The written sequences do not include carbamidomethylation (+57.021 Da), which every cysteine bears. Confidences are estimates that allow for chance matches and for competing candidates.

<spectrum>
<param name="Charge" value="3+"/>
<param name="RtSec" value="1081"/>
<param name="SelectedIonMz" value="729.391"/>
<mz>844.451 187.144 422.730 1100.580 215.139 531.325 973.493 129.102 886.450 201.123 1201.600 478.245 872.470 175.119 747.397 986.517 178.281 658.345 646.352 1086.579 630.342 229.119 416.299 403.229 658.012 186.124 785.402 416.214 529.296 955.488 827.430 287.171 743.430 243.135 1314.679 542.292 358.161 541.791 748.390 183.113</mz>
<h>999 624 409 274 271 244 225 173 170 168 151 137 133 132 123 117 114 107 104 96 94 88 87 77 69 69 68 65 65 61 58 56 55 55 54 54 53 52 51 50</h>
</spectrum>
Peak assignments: y_1 at 175.12 | y_3 at 403.23 | y_4 at 531.33 | y_5 at 646.35 | y_6 at 747.40 | y_7 at 844.45 | y_7^2 at 422.73 | y_8 at 973.49 | y_9 at 1086.58 | y_10 at 1201.60 | y_11 at 1314.68 | y_17^2 at 986.52 | y_17^3 at 658.01 | b_2 at 215.14 | b_6 at 630.34 | b_7 at 743.43 | b_8 at 872.47 | b_10 at 1100.58 | y_7-NH3 at 827.43 | y_8-H2O at 955.49 | y_8-H2O^2 at 478.25 | b_10-H2O^2 at 541.79 | a_2 at 187.14 | internal-GK at 186.12 | internal-ID-CO at 201.12 | internal-ID at 229.12 | internal-EI at 243.14 | internal-TGK at 287.17 | internal-EID at 358.16 | internal-TGKE at 416.21 | b_10-H2O^2 iso1 at 542.29 | y_17^3 iso1 at 658.35
Top candidate: TLTGKEIEIDIEPTDKVER
Confidence: confident, 99%
Calculated monoisotopic mass: 2185.1478 Da
Bond coverage: 13 of 18
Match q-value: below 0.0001
Order not shown by the fragments: T1-L2, T3-E6, V17-E18

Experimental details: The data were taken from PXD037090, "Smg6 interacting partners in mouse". The sample was obtained from Mus musculus. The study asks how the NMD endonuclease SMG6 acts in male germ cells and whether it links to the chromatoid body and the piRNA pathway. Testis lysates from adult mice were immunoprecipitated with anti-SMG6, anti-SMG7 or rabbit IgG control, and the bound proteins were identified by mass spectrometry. Sample conditions: material: chromatoid body from testis; genotype: Smg6 germ-cell conditional knockout (Ngn3-Cre); extract: DDX4 immunoprecipitation (chromatoid body isolation). Digestion was done with trypsin. Instrument: LTQ Orbitrap Elite, HCD.